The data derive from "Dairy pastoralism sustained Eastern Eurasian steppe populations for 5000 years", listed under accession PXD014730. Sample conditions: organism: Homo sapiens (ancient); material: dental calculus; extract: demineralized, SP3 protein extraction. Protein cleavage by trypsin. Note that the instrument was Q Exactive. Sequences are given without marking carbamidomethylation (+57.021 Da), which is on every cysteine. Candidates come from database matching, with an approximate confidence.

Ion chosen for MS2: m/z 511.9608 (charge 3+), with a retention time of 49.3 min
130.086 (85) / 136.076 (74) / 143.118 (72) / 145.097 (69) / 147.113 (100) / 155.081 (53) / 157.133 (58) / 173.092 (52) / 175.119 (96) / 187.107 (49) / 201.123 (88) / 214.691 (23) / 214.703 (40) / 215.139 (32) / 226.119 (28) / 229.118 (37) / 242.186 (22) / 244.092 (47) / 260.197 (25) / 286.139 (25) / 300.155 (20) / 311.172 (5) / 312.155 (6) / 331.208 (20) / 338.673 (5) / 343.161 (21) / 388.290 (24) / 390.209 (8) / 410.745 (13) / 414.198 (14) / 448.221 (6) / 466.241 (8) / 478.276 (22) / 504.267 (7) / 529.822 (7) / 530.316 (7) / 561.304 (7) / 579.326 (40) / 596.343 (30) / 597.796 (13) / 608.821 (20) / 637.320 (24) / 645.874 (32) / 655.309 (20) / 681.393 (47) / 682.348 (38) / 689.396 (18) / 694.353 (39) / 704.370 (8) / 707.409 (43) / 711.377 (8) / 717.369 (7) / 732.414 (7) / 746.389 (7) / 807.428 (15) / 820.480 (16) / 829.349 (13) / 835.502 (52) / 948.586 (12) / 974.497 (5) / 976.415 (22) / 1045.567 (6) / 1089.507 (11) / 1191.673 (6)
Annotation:
ion	m/z
y1+ +K	147.113
y2+ +L	260.197
y3+ +K	388.290
y6+ +GFD	707.409
y7+ +K	835.502
y8+ +I	948.586
y10+ +DQ	1191.673
y10++	596.343
y11++ +V	645.874
y12++ +A	681.393
b2+ +AT	173.092
y1-NH3+	130.086
y2-H2O+	242.186
y6-H2O+	689.396
y9-H2O++	529.822
y9-NH3++	530.316
b2-H2O+	155.081
b3-H2O+	226.119
a2+	145.097
int. AVD	286.139
int. VDQ	343.161
int. AVDQ	414.198
int. KGFD	448.221
Assignment: ATAVDQIKGFDKLK 0.99
Formula: C69H116N18O21; Monoisotopic mass: 1532.8562 Da; Precursor error: +2.8 ppm; Backbone bonds with an ion: 9 of 13; Order taken from the database: A1-T2, D5-Q6, G9-D11